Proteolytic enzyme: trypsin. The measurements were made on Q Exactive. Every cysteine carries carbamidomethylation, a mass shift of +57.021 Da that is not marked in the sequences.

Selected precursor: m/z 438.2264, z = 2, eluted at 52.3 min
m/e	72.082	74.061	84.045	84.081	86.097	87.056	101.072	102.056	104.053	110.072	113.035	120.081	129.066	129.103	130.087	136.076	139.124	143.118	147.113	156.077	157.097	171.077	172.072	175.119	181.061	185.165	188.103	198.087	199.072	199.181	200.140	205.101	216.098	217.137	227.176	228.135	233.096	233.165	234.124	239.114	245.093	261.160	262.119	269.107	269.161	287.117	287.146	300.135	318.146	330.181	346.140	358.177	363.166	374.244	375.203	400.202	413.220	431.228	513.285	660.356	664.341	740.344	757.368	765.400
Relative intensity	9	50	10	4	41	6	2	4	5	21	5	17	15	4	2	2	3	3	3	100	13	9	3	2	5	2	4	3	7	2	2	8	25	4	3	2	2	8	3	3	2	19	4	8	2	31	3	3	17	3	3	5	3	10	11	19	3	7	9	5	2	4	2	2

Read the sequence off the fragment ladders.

For precursor m/z 438.2264 and charge 2+: neutral mass 874.438 Da.

Reading the y ions from the C-terminus, with water plus a proton (19.018) as the start:
y1 156.077: +137.059 = H
y2 287.117: +131.040 = M
y3 400.202: +113.085 = L/I
y4 513.285: +113.083 = L/I
y5 660.356: +147.071 = F
Last y -> MH+ (whole peptide): 215.09 = a gap that may be N + T, or Q + S (this step gives no order)

b ions, from the N-terminus, starting at a proton (1.007):
b2 216.098: +215.091 = a gap that may be N + T, or Q + S (this step gives no order)
b3 363.166: +147.068 = F

Putting the steps together: [215.091]FLLMH. This is not a full sequence. Mass does not tell L from I, so L stands for either.

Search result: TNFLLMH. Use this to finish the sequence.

- TN: calculated 215.091, observed 215.091
The peptide's calculated mass is 874.437 Da.

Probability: 0.98
Peaks accounted for:
mz,ion
156.077,y1
74.061,a1
86.097,imm. L/I
287.117,y2
216.098,b2
110.072,imm. H
400.202,y3
261.160,int(FL)
120.081,imm. F
375.203,int(NFL)
374.244,int(FLL)
513.285,y4
269.107,y2-H2O
233.165,int(FL-CO)
199.072,b2-NH3
87.056,imm. N
660.356,y5
104.053,imm. M
262.119,int(NF)
188.103,a2
227.176,int(LL)
234.124,int(NF-CO)
198.087,b2-H2O
363.166,b3
346.140,b3-NH3
757.368,y6-NH3
199.181,int(LL-CO)